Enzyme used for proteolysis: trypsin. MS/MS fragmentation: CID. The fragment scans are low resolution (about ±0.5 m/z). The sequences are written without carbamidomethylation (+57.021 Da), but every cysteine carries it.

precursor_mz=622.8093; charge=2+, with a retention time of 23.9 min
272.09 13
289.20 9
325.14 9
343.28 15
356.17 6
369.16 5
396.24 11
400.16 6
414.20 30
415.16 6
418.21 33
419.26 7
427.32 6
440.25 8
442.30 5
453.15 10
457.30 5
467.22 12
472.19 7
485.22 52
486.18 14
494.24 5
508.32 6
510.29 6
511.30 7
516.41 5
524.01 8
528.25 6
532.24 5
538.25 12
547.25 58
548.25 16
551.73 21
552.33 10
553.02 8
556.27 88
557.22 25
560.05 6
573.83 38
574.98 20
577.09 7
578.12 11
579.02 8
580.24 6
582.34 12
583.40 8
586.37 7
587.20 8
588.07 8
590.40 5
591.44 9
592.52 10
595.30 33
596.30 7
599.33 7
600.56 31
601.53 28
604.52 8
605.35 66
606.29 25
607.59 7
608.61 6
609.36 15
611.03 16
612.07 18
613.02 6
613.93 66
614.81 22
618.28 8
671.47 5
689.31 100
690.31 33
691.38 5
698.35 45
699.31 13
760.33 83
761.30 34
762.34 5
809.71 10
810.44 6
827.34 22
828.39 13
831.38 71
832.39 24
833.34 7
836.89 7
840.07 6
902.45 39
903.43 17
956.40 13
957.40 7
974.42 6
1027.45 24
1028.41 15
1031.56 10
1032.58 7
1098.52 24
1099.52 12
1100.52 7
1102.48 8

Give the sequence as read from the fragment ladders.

The precursor sits at m/z 622.8093 with charge 2+, so the neutral mass is 1243.604 Da.

y series, C-terminal residue first, counted from water plus a proton (19.018):
y(n) 289.20: +270.18 = a gap that may be N + R (this step gives no order)
y(n) 418.21: +129.01 = E
y(n) 547.25: +129.04 = E
y(n) 618.28: +71.03 = A
y(n) 689.31: +71.03 = A
y(n) 760.33: +71.02 = A
y(n) 831.38: +71.05 = A
y(n) 902.45: +71.07 = A
y(n) 1031.56: +129.11 = E
y(n) 1102.48: +70.92 = A
MH+ minus the last y ion: 142.13 = perhaps A + A

b series, N-terminal residue first, counted from a proton (1.007):
b(n) 343.28: +342.27 = a gap that may be R + W (this step gives no order)
b(n) 414.20: +70.92 = A
b(n) 485.22: +71.02 = A
b(n) 556.27: +71.05 = A
b(n) 698.35: +142.08 = perhaps A + A
b(n) 827.34: +128.99 = E
b(n) 956.40: +129.06 = E
b(n) 1027.45: +71.05 = A
b(n) 1098.52: +71.07 = A
End of the b ladder to MH+ - H2O: 128.08 = K/Q

Putting the steps together: [142.13]AEAAAAAEEAA(K/Q). This is not a full sequence.

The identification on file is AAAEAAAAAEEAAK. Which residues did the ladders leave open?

The gap of 142.13 is AA, calculated 142.074.
Peptide mass: 1243.604 Da (calculated).

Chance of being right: 99%
Peak labels: 689.31 y7, 556.27 b7, 760.33 y8, 831.38 y9, 613.93 p-H2O 2+, 547.25 y5, 485.22 b6, 698.35 b9, 902.45 y10, 761.30 y8 M+1, 418.21 y4, 690.31 y7 M+1, 414.20 b5, 557.22 b7 M+1, 1027.45 b12, 832.39 y9 M+1, 1098.52 b13, 827.34 b10, 551.73 y12 2+, 903.43 y10 M+1, 548.25 y5 M+1, 1028.41 b12 M+1, 609.36 b8-H2O, 343.28 b4, 486.18 b6 M+1, 828.39 b10 M+1, 699.31 b9 M+1, 956.40 b11, 467.22 b6-H2O, 538.25 b7-H2O, 1099.52 b13 M+1, 396.24 b5-H2O, 1031.56 y11, 325.14 b4-H2O, 289.20 y3, 618.28 y6, 1102.48 y12, 419.26 y4 M+1, 599.33 a8, 957.40 b11 M+1, 1032.58 y11 M+1, 528.25 a7, 400.16 y4-H2O, 415.16 b5 M+1, 457.30 a6